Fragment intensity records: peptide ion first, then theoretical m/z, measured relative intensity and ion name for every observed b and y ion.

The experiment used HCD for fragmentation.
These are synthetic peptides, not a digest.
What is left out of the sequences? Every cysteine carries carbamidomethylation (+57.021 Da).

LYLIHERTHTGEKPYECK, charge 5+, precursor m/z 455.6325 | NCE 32
147.113 <26> "y1"
277.155 <32> "b2"
307.143 <33> "y2"
348.655 <40> "y5^2+"
412.702 <4> "y6^2+"
436.186 <6> "y3"
502.577 <3> "y12^3+"
505.734 <6> "y8^2+"
545.591 <25> "y13^3+"
556.258 <12> "y9^2+"
591.278 <100> "y14^3+"
599.249 <19> "y4"
628.972 <52> "y15^3+"
666.667 <16> "y16^3+"
696.302 <44> "y5"
817.883 <11> "y13^2+"
824.397 <4> "y6"
886.413 <5> "y14^2+"

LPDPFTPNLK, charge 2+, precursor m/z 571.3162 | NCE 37
147.113 <7> "y1"
211.144 <12> "b2"
260.197 <12> "y2"
326.171 <14> "b3"
374.240 <7> "y3"
408.734 <38> "y7^2+"
471.293 <100> "y4"
572.340 <38> "y5"
671.340 <4> "b6"
719.409 <29> "y6"
816.461 <89> "y7"
931.488 <19> "y8"
1028.541 <6> "y9"

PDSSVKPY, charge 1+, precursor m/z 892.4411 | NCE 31
213.087 <41> "b2"
279.134 <47> "y2"
300.119 <98> "b3"
387.151 <100> "b4"
407.229 <67> "y3"
486.219 <63> "b5"
506.297 <2> "y4"
593.329 <2> "y5"
614.314 <57> "b6"
680.361 <10> "y6"
711.367 <13> "b7"

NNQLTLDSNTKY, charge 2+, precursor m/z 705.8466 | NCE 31
182.081 <5> "y1"
229.093 <55> "b2"
310.176 <24> "y2"
357.152 <95> "b3"
411.224 <10> "y3"
470.236 <21> "b4"
471.232 <5> "y8^2+"
525.267 <10> "y4"
571.283 <8> "b5"
612.299 <31> "y5"
727.326 <40> "y6"
840.410 <43> "y7"
941.457 <100> "y8"
1054.542 <57> "y9"
1182.600 <19> "y10"

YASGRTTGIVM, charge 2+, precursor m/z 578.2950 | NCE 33
150.058 <46> "y1"
235.108 <15> "b2"
249.127 <40> "y2"
322.140 <2> "b3"
397.693 <5> "b8^2+"
454.235 <3> "b9^2+"
535.262 <2> "b5"
636.310 <1> "b6"
737.358 <3> "b7"
794.379 <35> "b8"
834.450 <4> "y8"
907.463 <100> "b9"
921.482 <35> "y9"
992.519 <9> "y10"
1006.532 <23> "b10"

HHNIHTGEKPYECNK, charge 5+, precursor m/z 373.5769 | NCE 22
138.066 <58> "b2^2+"
147.113 <17> "y1"
213.775 <42> "b5^3+"
261.156 <25> "y2"
275.125 <33> "b2"
320.159 <67> "b5^2+"
405.676 <17> "y6^2+"
409.189 <42> "y10^3+"
421.186 <58> "y3"
438.883 <25> "b11^3+"
454.875 <17> "y11^3+"
463.715 <17> "b8^2+"
469.724 <25> "y7^2+"
481.897 <42> "b12^3+"
502.252 <50> "b4"
530.584 <33> "y13^3+"
534.245 <17> "y8^2+"
535.241 <33> "b13^3+"
550.229 <25> "y4"
562.756 <100> "y9^2+"
613.280 <17> "y10^2+"
681.809 <8> "y11^2+"
810.345 <42> "y6"

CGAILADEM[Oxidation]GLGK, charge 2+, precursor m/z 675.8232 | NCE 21
147.113 <2> "y1"
204.134 <17> "y2"
218.059 <10> "b2"
289.096 <68> "b3"
374.240 <5> "y4"
402.181 <65> "b4"
515.265 <33> "b5"
521.275 <2> "y5"
531.779 <2> "y10^2+"
586.302 <17> "b6"
650.318 <8> "y6"
701.329 <3> "b7"
765.345 <34> "y7"
836.382 <83> "y8"
949.466 <100> "y9"
1062.550 <32> "y10"
1133.587 <7> "y11"
1147.512 <10> "b11"

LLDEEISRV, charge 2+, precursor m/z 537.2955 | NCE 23
118.086 <2> "y1"
227.175 <34> "b2"
274.187 <3> "y2"
342.202 <9> "b3"
361.219 <11> "y3"
424.211 <1> "y7^2+"
471.245 <6> "b4"
474.303 <12> "y4"
478.756 <15> "b8^2+"
480.753 <4> "y8^2+"
600.288 <5> "b5"
603.346 <13> "y5"
713.372 <2> "b6"
732.389 <15> "y6"
847.416 <100> "y7"
956.505 <1> "b8"
960.500 <11> "y8"